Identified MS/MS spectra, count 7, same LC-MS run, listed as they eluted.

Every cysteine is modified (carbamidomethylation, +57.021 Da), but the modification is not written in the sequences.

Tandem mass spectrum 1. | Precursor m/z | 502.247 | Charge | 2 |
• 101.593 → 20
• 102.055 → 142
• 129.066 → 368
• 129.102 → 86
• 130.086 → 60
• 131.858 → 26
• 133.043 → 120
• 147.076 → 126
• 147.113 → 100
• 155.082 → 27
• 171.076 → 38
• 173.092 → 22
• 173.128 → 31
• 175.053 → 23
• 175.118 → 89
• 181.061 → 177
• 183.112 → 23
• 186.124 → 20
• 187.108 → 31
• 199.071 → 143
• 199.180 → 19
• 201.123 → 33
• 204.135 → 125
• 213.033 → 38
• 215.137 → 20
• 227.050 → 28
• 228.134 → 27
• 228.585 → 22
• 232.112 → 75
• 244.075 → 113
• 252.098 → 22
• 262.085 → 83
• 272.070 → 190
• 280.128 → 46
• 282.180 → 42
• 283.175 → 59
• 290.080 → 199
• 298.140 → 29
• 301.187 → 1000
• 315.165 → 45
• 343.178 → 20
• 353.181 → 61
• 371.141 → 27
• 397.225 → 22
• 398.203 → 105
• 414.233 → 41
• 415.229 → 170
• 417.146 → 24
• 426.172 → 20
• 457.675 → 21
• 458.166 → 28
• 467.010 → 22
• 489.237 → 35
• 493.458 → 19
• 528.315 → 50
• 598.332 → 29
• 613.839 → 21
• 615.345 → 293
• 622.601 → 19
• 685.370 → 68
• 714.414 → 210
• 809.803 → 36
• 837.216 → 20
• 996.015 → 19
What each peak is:
- 147.113: y1
- 204.135: y2
- 301.187: y3
- 415.229: y4
- 528.315: y5
- 615.345: y6
- 714.414: y7
- 290.080: b2
- 129.102: y1-18
- 130.086: y1-17
- 186.124: y2-18
- 187.108: y2-17
- 283.175: y3-18
- 398.203: y4-17
- 272.070: b2-18
- 371.141: b3-18
- 458.166: b4-18
- 102.055: a1
- 262.085: a2
- 155.082: int(PG)
- 173.128: int(SL-28)
- 183.112: int(SL-18)
- 201.123: int(SL)
- 228.134: int(LN)
- 315.165: int(SLN)
- 414.233: int(VSLN)
- 133.043: immonium C(cam)
Proposed peptide: [Acetyl]-SCVSLNPGK
Est. probability: 99%
Modifications: acetylation on the N-terminus
Calculated mass: 1002.4804 Da

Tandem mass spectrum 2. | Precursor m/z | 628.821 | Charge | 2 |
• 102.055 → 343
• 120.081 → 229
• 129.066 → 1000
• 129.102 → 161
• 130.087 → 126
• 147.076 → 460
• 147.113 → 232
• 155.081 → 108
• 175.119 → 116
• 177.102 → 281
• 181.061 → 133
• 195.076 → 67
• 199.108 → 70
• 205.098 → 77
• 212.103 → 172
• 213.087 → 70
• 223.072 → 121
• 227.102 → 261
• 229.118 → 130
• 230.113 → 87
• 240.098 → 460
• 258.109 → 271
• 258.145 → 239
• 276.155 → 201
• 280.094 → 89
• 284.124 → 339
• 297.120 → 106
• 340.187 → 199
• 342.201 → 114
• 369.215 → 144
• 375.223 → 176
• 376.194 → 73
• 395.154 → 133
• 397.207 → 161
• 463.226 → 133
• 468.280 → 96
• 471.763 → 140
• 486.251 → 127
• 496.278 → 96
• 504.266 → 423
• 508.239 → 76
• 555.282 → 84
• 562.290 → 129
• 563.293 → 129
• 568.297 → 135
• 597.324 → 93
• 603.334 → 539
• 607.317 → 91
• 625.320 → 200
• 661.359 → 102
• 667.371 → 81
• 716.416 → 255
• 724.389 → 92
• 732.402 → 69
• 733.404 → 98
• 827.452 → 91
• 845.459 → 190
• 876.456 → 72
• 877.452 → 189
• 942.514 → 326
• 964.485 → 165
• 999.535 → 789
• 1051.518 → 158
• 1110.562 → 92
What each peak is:
- 147.113: y1
- 276.155: y2
- 375.223: y3
- 504.266: y4
- 603.334: y5
- 716.416: y6
- 845.459: y7
- 942.514: y8
- 471.763: y8^2+
- 999.535: y9
- 258.109: b2
- 129.102: y1-18
- 130.087: y1-17
- 258.145: y2-18
- 486.251: y4-18
- 827.452: y7-18
- 1110.562: y10-17
- 240.098: b2-18
- 297.120: b3-18
- 395.154: b4-17
- 102.055: a1
- 230.113: a2
- 155.081: int(GP)
- 199.108: int(PE-28)
- 227.102: int(PE)
- 229.118: int(VE)
- 284.124: int(GPE)
- 340.187: int(PEI)
- 342.201: int(EIV)
- 397.207: int(GPEI)
- 568.297: int(PEIVE)
Proposed peptide: [Acetyl]-SQGPEIVEVEK
Est. probability: 99%
Modifications: acetylation on the N-terminus
Calculated mass: 1255.6296 Da

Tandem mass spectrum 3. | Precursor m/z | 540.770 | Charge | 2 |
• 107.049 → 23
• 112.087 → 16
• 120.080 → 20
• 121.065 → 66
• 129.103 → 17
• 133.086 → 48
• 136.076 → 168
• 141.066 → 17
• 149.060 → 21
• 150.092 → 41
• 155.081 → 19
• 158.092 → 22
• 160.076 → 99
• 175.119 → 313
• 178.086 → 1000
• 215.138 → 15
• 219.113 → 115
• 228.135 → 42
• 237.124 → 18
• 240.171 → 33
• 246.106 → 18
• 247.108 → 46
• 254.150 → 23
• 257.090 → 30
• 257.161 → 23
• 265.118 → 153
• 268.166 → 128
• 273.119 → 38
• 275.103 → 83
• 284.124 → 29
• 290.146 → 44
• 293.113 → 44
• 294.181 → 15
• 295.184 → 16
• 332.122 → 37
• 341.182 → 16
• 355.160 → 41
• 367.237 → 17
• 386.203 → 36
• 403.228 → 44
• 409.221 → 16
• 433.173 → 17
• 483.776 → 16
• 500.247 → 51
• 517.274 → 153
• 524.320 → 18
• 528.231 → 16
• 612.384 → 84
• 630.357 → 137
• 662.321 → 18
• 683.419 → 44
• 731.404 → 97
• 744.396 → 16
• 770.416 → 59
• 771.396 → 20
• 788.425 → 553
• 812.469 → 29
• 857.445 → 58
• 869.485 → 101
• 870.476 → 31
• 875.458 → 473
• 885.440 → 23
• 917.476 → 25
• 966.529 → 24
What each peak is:
- 175.119: y1
- 290.146: y2
- 403.228: y3
- 517.274: y4
- 630.357: y5
- 731.404: y6
- 788.425: y7
- 875.458: y8
- 293.113: b2
- 158.092: y1-17
- 273.119: y2-17
- 386.203: y3-17
- 500.247: y4-17
- 770.416: y7-18
- 771.396: y7-17
- 857.445: y8-18
- 275.103: b2-18
- 332.122: b3-18
- 433.173: b4-18
- 178.086: a1
- 265.118: a2
- 215.138: int(TL)
- 228.135: int(LN)
- 112.087: immonium R-17
- 136.076: immonium Y
Proposed peptide: [Acetyl]-YSGTLNLDR
Est. probability: 99%
Modifications: acetylation on the N-terminus
Calculated mass: 1079.5247 Da

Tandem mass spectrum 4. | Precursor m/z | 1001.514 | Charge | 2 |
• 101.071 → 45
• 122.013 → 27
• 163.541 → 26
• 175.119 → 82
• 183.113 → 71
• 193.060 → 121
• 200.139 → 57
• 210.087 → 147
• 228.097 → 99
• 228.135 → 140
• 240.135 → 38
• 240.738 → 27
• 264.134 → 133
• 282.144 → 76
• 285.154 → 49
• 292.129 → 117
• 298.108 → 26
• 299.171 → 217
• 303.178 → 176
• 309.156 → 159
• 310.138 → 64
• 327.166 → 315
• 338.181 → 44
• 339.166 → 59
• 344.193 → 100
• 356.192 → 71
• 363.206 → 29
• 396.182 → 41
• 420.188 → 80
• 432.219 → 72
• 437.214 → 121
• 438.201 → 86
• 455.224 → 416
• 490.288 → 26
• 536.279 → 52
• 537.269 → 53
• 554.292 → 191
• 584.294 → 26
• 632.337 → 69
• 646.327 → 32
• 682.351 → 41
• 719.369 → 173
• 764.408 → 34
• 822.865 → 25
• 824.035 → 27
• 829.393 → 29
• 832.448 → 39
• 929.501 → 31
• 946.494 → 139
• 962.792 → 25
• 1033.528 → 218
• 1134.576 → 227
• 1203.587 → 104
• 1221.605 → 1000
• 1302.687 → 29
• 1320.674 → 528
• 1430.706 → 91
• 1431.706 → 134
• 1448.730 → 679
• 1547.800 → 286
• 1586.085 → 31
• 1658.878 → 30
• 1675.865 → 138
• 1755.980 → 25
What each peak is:
- 175.119: y1
- 303.178: y3
- 432.219: y4
- 632.337: y6
- 719.369: y7
- 832.448: y8
- 946.494: y9
- 1033.528: y10
- 1134.576: y11
- 1221.605: y12
- 1320.674: y13
- 1448.730: y14
- 1547.800: y15
- 1675.865: y16
- 228.097: b2
- 327.166: b3
- 455.224: b4
- 554.292: b5
- 682.351: b6
- 1203.587: y12-18
- 1431.706: y14-17
- 210.087: b2-18
- 309.156: b3-18
- 310.138: b3-17
- 437.214: b4-18
- 438.201: b4-17
- 536.279: b5-18
- 537.269: b5-17
- 299.171: a3
- 200.139: int(VQ-28)
- 228.135: int(VQ)
- 285.154: int(GVQ)
- 356.192: int(QVQ)
- 101.071: immonium Q
Proposed peptide: [Acetyl]-QGVQVQVSTSNISSLEGAR
Est. probability: 99%
Modifications: acetylation on the N-terminus
Calculated mass: 2001.0127 Da

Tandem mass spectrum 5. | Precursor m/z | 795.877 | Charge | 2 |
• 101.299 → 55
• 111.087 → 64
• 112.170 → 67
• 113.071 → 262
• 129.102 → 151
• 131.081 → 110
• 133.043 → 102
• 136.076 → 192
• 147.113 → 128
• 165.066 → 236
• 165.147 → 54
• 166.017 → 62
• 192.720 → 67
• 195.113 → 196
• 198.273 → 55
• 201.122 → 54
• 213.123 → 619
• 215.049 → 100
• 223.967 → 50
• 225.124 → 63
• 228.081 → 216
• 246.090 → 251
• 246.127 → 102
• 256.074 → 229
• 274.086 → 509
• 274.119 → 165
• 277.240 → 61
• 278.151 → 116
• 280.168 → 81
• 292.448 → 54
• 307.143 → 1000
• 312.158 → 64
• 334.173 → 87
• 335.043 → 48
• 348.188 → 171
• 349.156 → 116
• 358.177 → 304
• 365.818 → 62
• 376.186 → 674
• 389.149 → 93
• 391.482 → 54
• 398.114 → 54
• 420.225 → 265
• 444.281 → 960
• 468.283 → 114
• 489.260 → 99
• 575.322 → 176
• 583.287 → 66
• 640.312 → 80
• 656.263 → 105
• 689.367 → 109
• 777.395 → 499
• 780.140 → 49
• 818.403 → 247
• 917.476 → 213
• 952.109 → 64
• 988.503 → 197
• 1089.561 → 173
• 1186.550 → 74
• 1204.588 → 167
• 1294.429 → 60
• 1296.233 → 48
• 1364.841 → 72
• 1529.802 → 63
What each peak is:
- 147.113: y1
- 444.281: y4
- 575.322: y5
- 689.367: y6
- 818.403: y7
- 917.476: y8
- 1089.561: y10
- 1204.588: y11
- 274.086: b2
- 129.102: y1-18
- 256.074: b2-18
- 246.090: a2
- 389.149: int(CLD)
- 133.043: immonium C(cam)
Proposed peptide: [Acetyl]-ACLDTAVENMPSLK
Est. probability: 99%
Modifications: acetylation on the N-terminus
Calculated mass: 1589.7429 Da

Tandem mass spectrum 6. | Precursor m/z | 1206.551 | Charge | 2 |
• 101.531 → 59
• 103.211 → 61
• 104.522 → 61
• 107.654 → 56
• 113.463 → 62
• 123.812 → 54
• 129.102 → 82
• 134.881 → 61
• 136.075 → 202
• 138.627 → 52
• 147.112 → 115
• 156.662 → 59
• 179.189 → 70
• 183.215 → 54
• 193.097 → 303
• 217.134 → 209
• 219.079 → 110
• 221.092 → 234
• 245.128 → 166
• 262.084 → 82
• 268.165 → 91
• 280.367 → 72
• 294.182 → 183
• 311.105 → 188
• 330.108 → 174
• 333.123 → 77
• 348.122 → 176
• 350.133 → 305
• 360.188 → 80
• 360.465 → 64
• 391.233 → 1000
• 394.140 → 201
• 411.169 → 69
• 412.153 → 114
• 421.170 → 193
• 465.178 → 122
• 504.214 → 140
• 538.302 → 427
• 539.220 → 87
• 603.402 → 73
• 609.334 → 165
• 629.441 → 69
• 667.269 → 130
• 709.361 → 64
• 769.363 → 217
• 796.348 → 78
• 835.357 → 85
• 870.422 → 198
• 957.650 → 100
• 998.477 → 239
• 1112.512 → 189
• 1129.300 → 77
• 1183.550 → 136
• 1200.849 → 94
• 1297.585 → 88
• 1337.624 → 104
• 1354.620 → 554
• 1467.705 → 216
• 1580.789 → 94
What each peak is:
- 147.112: y1
- 294.182: y2
- 391.233: y3
- 538.302: y4
- 609.334: y5
- 769.363: y6
- 870.422: y7
- 998.477: y9
- 1112.512: y10
- 1183.550: y11
- 1297.585: y12
- 1354.620: y13
- 1467.705: y14
- 1580.789: y15
- 221.092: b2
- 350.133: b3
- 421.170: b4
- 129.102: y1-18
- 667.269: b6-64
- 193.097: a2
- 217.134: int(FP-28)
- 219.079: int(AM[Oxidation])
- 245.128: int(FP)
- 262.084: int(TC)
- 311.105: int(M[Oxidation]Y)
- 330.108: int(EAM[Oxidation]-18)
- 333.123: int(ATC)
- 348.122: int(EAM[Oxidation])
- 394.140: int(M[Oxidation]YT-18)
- 412.153: int(M[Oxidation]YT)
- 136.075: immonium Y
Proposed peptide: GYEAM[Oxidation]YTLLGNANGATCAFPFK
Est. probability: 99%
Modifications: oxidation on M5
Calculated mass: 2411.0926 Da

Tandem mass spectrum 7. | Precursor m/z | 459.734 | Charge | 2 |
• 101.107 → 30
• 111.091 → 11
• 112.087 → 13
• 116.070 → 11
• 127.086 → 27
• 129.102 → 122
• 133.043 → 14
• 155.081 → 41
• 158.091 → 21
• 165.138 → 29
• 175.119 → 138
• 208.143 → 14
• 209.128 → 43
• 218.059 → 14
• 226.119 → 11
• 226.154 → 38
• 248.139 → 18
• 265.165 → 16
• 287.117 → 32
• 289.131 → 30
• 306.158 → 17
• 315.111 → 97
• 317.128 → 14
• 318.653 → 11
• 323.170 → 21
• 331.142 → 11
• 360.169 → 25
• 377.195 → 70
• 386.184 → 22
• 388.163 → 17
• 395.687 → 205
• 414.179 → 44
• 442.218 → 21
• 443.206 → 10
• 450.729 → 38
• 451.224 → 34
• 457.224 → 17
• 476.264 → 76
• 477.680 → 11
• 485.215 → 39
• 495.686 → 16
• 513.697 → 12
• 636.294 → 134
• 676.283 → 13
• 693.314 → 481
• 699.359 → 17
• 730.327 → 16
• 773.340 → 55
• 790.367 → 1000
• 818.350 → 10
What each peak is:
- 175.119: y1
- 306.158: y2
- 377.195: y3
- 476.264: y4
- 636.294: y5
- 318.653: y5^2+
- 693.314: y6
- 790.367: y7
- 395.687: y7^2+
- 226.154: b2
- 443.206: b4
- 158.091: y1-17
- 289.131: y2-17
- 360.169: y3-17
- 676.283: y6-17
- 773.340: y7-17
- 208.143: b2-18
- 209.128: b2-17
- 265.165: b3-18
- 101.107: a1
- 450.729: prec-18^2+
- 451.224: prec-17^2+
- 127.086: int(PG-28)
- 155.081: int(PG)
- 218.059: int(GC)
- 315.111: int(PGC)
- 317.128: int(GCV)
- 331.142: int(CVA)
- 388.163: int(GCVA)
- 414.179: int(PGCV)
- 485.215: int(PGCVA)
- 112.087: immonium R-17
- 133.043: immonium C(cam)
Proposed peptide: KPGCVAMR
Est. probability: 99%
Modifications: only the fixed ones
Calculated mass: 917.4575 Da

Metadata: Organism: Homo sapiens. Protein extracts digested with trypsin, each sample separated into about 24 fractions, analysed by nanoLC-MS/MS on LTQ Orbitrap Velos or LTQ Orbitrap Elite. Digestion of the proteins employed trypsin. Fragmented by HCD.